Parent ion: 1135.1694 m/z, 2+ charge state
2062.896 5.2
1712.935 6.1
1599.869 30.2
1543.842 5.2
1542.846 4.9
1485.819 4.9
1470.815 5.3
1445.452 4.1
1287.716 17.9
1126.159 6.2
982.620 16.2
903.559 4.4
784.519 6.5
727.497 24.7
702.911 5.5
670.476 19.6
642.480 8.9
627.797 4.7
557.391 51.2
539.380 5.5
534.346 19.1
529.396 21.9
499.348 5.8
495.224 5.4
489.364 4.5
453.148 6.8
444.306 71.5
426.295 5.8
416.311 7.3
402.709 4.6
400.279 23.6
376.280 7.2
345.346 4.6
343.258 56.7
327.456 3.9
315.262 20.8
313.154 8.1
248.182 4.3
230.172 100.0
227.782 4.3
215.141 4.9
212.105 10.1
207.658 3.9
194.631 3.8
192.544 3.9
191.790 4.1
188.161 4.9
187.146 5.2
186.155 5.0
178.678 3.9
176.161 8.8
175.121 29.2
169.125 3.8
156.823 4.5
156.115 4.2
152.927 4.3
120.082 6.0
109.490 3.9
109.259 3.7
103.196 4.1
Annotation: {"y1": 175.121, "y4": 534.346, "y12": 1287.716, "y14": 1485.819, "y15": 1542.846, "y16": 1599.869, "y17": 1712.935, "b1": 343.258, "b2": 444.306, "b3": 557.391, "b4": 670.476, "b5": 727.497, "b6": 784.519, "b8": 982.620, "b2-18": 426.295, "b3-18": 539.380, "a1": 315.262, "a2": 416.311, "a3": 529.396, "a4": 642.480, "precursor-18^2+": 1126.159, "int. TL-28": 187.146, "int. PN": 212.105, "int. TL": 215.141, "int. TPN": 313.154, "immonium F": 120.082, "tag ion": 230.172, "y15 iso1": 1543.842}
What it could be:
1) (+229.16)-LTLLGGPTPNTGAALEFVLR 90%
Formula: C101[13C]4H174N25[15N]O29 | Monoisotopic mass: 2268.3045 Da | Intensity explained: 77% | Bond coverage: 9 of 19 | From protein: Collagen alpha-3(VI) chain (Col6a3, E9PWQ3) | Position in protein: 1095-1114 | Species: Mus musculus | Order not shown by the fragments: P7-T8, P9-E16, F17-L19

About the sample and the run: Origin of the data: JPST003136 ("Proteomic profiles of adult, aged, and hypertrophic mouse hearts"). The sample was obtained from Mus musculus. Sample conditions: strain: C57BL/6J; material: heart left ventricle. Proteins were digested with trypsin. Mass spectrometer: Q Exactive. Fragmentation method: HCD.